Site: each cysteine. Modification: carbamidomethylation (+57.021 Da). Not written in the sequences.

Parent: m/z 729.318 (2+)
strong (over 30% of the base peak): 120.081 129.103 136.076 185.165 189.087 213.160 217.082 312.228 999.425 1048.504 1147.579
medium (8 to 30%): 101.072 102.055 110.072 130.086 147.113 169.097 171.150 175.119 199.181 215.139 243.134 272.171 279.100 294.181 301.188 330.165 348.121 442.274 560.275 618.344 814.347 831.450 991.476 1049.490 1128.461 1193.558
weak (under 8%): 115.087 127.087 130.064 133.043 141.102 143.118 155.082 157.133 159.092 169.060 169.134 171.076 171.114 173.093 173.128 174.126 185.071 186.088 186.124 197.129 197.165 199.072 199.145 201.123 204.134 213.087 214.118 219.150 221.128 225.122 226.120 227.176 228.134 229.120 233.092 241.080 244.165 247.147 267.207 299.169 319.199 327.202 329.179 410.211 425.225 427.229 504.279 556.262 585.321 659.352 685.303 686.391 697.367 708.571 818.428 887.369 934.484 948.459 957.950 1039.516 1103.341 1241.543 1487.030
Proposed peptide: SELEGQEEMMFK
Confidence in the match: secure
Could also be: nothing close
Modified residues: none; Elemental formula: C61H96N14O23S2; Cleavages seen: 9 of 11; From protein: Paraflagellar rod protein (Tb03.5L5.480, Q580U4); Residues: 916-927; Species: Trypanosoma brucei; Observed mass: 1456.621 Da
Annotation:
y1: 147.113
y2: 294.181
y3: 425.225
y4: 556.262
y5: 685.303
y6: 814.347
y8: 999.425
y9: 1128.461
y10: 1241.543
b2: 217.082
b3: 330.165
y1-H2O: 129.103
y1-NH3: 130.086
b2-H2O: 199.072
a2: 189.087
immonium Q: 101.072
immonium E: 102.055
immonium F: 120.081

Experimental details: Species: Trypanosoma brucei. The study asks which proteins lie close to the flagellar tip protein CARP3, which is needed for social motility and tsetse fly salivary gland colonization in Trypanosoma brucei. Sample conditions: material: cells; time: bloodstream form. Digestion protease: trypsin. Acquisition instrument: Q Exactive. The peak lists were processed by MaxQuant, which moves fragments of known charge to their 1+ m/z.